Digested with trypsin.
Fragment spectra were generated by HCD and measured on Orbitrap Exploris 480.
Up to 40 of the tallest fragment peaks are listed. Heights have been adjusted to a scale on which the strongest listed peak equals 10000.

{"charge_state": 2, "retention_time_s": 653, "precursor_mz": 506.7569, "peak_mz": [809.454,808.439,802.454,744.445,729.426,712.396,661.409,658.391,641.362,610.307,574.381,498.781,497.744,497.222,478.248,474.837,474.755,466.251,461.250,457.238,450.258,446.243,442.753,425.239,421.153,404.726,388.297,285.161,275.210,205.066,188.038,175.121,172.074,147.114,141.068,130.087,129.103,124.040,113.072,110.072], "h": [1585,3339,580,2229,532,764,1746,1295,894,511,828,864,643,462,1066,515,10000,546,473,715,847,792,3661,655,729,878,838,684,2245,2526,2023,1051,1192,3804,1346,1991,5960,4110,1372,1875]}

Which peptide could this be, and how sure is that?
GM[Oxidation]M[Oxidation]SWLKK, probability 99%

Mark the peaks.
129.103 [y1-H2O+]; 130.087 [y1-NH3+]; 141.068 [b2-CH4SO+]; 147.114 [y1+]; 205.066 [b2+]; 275.210 [y2+]; 388.297 [y3+]; 404.726 [y6++]; 446.243 [y7-CH4SO++]; 474.755 [p-CH4SO++]; 478.248 [y7++]; 497.744 [p-H2O++]; 574.381 [y4+]; 661.409 [y5+]; 744.445 [y6-CH4SO+]; 808.439 [y6+]

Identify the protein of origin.
Ketol-acid reductoisomerase (NADP(+)) (ilvC, A0A4P6I1G9, Solidesulfovibrio carbinolicus), residues 322 to 329.